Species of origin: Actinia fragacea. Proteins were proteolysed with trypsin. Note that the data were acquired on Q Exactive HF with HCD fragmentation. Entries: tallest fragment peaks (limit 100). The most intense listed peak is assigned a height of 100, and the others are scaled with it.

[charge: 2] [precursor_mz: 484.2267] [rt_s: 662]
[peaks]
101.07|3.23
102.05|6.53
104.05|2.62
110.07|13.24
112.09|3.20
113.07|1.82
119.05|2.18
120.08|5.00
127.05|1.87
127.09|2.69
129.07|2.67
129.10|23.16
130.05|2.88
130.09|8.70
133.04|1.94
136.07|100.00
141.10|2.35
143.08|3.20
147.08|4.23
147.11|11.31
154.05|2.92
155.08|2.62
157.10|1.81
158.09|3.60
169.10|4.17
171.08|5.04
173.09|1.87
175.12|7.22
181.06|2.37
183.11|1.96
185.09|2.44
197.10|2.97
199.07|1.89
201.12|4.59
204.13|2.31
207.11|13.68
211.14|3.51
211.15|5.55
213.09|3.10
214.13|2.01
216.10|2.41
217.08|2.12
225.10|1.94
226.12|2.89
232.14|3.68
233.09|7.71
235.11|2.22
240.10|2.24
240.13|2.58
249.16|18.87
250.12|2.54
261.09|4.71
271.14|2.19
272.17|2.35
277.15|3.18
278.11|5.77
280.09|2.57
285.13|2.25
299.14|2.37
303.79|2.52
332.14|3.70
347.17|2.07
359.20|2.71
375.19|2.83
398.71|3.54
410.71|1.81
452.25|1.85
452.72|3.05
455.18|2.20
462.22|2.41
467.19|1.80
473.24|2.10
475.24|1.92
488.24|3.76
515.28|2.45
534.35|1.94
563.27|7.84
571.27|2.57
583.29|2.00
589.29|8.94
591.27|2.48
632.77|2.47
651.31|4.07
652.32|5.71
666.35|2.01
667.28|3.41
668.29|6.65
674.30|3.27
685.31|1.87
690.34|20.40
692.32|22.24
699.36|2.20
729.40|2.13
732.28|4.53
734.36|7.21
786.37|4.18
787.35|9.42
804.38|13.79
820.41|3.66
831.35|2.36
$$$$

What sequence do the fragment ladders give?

Precursor (2+) at m/z 484.2267: neutral mass 966.439 Da.

Starting from water plus a proton (19.018), the y series reads from the C-terminus:
y? 332.14: +313.12 = residues left unassigned
y? 488.24: +156.10 = R
y? 589.29: +101.05 = T
y? 690.34: +101.05 = T
y? 804.38: +114.04 = N
Delta (MH+ - last y): 163.07 = Y

So far the sequence reads YNTTR[313.12 Da], with masses in place of the unread parts.

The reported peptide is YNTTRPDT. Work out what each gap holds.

Gap 313.12 -> PDT (313.127)
Total: 966.441 Da calculated, 966.439 Da from the precursor.

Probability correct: 0.99
Peaks accounted for:
102.05	y1-H2O
112.09	imm R-NH3
136.07	imm Y
217.08	y2-H2O
250.12	a2
261.09	b2-NH3
278.11	b2
332.14	y3
359.20	internal TTR
473.24	internal NTTR
488.24	y4
571.27	y5-H2O
589.29	y5
690.34	y6
786.37	y7-H2O
787.35	y7-NH3
804.38	y7